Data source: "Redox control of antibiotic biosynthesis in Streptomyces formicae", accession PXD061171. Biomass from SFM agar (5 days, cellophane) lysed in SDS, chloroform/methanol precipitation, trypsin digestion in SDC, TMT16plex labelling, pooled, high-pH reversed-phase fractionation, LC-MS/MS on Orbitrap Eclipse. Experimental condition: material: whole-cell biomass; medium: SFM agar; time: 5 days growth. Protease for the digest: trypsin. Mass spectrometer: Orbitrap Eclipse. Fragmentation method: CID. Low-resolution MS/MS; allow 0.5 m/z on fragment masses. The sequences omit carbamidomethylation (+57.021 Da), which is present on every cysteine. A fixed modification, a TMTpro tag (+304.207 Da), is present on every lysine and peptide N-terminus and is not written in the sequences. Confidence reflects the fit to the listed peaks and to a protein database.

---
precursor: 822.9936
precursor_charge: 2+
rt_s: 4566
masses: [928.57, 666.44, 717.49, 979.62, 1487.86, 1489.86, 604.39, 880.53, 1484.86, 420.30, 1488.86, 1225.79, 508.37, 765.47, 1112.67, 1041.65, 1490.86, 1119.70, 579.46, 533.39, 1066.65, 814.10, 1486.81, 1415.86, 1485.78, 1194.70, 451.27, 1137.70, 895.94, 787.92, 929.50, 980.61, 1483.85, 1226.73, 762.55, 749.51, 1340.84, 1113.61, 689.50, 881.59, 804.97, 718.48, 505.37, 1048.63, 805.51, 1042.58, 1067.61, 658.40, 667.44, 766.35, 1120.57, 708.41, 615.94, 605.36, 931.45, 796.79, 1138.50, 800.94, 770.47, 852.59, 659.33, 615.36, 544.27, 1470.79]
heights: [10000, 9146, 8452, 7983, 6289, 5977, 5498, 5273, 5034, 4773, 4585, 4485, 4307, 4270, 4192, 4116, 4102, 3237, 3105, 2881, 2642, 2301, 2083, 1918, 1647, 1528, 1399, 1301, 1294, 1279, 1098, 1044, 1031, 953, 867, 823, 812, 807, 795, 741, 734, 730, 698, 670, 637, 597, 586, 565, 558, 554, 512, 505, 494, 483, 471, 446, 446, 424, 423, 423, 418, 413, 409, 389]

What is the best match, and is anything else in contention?
DIAIYVSAGK
P(correct): 99%
Lower-ranked matches: none in contention

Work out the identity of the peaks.
- b1, 420.30
- y1, 451.27
- a2, 505.37
- y2, 508.37
- b2, 533.39
- y3, 579.46
- b3, 604.39
- b3 13C, 605.36
- y4, 666.44
- y4 13C, 667.44
- a4, 689.50
- b4, 717.49
- b4 13C, 718.48
- y5, 765.47
- y5 13C, 766.35
- precursor-H2O²⁺, 814.10
- a5, 852.59
- b5, 880.53
- b5 13C, 881.59
- y6, 928.57
- y6 13C, 929.50
- b6, 979.62
- b6 13C, 980.61
- y7, 1041.65
- y7 13C, 1042.58
- b7-H2O, 1048.63
- b7, 1066.65
- b7 13C, 1067.61
- y8, 1112.67
- y8 13C, 1113.61
- b8-H2O, 1119.70
- b8-H2O 13C, 1120.57
- b8, 1137.70
- b8 13C, 1138.50
- b9, 1194.70
- y9, 1225.79
- y9 13C, 1226.73

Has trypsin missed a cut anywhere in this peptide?
No.

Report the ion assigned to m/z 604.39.
m/z 604.39 is assigned as b3, that is, the first 3 residues (DIA), charge 1+.

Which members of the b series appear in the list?
b1, b2, b3, b4, b5, b6, b7, b8 and b9.

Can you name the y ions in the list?
y1, y2, y3, y4, y5, y6, y7, y8 and y9.